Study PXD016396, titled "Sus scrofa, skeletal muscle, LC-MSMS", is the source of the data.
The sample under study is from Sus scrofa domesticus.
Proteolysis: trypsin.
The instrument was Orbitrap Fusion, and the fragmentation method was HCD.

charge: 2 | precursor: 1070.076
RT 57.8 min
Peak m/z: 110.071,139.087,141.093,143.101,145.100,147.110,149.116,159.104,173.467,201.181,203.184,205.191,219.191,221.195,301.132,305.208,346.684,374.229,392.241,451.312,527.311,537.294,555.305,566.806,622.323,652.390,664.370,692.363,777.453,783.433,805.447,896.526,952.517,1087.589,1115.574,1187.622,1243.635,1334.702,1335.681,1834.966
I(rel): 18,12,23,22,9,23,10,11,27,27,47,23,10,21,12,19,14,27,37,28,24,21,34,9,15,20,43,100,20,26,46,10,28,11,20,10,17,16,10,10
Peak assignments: 110.07 -> H immonium, 392.24 -> b1, 451.31 -> y1, 527.31 -> a2, 537.29 -> b2-H2O, 555.31 -> b2, 622.32 -> b7^2, 652.39 -> y3, 664.37 -> a3, 692.36 -> b3, 777.45 -> a4, 783.43 -> y4, 805.45 -> b4, 896.53 -> y5, 952.52 -> b5, 1115.57 -> b6, 1187.62 -> y7, 1243.64 -> b7, 1334.70 -> y8
Top hit: [+304.2054]-SYHIFYQIMSNK[+304.2054] - near certain, 99%
Modifications: an iTRAQ 8-plex tag on the N-terminus and an iTRAQ 8-plex tag on K12
Molecular formula: C85[13C]14H151N23[15N]2O25S
Intensity explained: 59%
Backbone bonds with an ion: 10 of 11
Residues whose order the peaks leave open: S10-N11